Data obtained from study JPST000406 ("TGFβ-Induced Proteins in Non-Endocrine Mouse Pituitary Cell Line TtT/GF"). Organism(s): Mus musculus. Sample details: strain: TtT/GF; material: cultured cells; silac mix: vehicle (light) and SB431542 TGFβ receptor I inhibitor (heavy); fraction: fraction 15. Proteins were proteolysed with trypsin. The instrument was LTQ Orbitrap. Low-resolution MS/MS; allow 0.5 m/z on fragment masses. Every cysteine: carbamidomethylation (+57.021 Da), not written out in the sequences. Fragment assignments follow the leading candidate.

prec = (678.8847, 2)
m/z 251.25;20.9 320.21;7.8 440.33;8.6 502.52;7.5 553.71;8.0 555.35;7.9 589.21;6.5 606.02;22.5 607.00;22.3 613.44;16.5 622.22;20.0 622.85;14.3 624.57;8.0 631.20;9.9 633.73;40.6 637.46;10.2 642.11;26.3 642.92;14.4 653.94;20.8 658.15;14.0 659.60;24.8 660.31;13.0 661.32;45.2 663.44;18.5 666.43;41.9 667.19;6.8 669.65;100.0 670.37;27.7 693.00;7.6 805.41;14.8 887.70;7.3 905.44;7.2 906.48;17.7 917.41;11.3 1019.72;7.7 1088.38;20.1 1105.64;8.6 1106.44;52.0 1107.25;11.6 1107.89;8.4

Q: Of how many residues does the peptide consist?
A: 12 amino acid residues.

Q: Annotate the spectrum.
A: 440.33 y4 | 555.35 y5 | 805.41 y7 | 906.48 y8 | 1019.72 y9 | 1106.44 y10 | 553.71 y10(2+) | 622.22 y11(2+) | 251.25 b2 | 917.41 b8 | 613.44 y11-H2O(2+) | 320.21 b3-H2O | 661.32 a6 | 669.65 parent-H2O(2+) | 1107.25 y10+i

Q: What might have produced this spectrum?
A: IHSLTHLDSVTK(+6) (99%)